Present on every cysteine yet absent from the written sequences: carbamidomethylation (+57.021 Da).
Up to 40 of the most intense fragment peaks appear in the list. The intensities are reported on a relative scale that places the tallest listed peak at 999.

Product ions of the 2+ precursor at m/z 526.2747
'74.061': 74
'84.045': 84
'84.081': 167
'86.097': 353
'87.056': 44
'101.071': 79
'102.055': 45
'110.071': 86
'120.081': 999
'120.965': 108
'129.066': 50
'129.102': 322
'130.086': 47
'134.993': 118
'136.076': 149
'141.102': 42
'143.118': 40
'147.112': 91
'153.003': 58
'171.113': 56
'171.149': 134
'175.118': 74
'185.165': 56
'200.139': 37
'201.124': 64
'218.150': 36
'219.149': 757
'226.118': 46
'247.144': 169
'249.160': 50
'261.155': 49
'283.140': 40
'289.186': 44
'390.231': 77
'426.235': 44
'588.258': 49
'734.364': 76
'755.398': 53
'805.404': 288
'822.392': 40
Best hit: FVAGSAETAAK (secure)
PTMs: none
Formula: C46H74N12O16
Monoisotopic mass: 1050.5346 Da
Mass error: +0.3 ppm
Share of listed intensity explained: 69%
Bond coverage: 6 of 10
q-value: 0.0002
From protein: Titin isoform X1 (ttn.2, A0AC58GHF7)
Protein's organism: Danio rerio
Measured neutral mass: 1050.535 Da
Order not fixed by the main ion series: F1-V2, G4-E7
Fragment assignments:
147.112: y1
218.150: y2
289.186: y3
390.231: y4
734.364: y8
805.404: y9
247.144: b2
129.102: y1-H2O
130.086: y1-NH3
200.139: y2-H2O
201.124: y2-NH3
219.149: a2
101.071: internal AG-CO
129.066: internal AG
143.118: internal VA-CO
171.113: internal VA
74.061: immonium T
84.045: immonium E-H2O
84.081: immonium K-NH3
102.055: immonium E
120.081: immonium F

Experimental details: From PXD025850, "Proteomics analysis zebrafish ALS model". Origin (species): Danio rerio. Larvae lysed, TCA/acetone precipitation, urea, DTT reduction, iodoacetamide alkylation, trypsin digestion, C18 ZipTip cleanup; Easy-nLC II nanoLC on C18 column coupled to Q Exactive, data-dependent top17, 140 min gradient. Sample details: material: whole larvae; time: 6 days post fertilization. Cleavage enzyme: trypsin. Recorded on Q Exactive.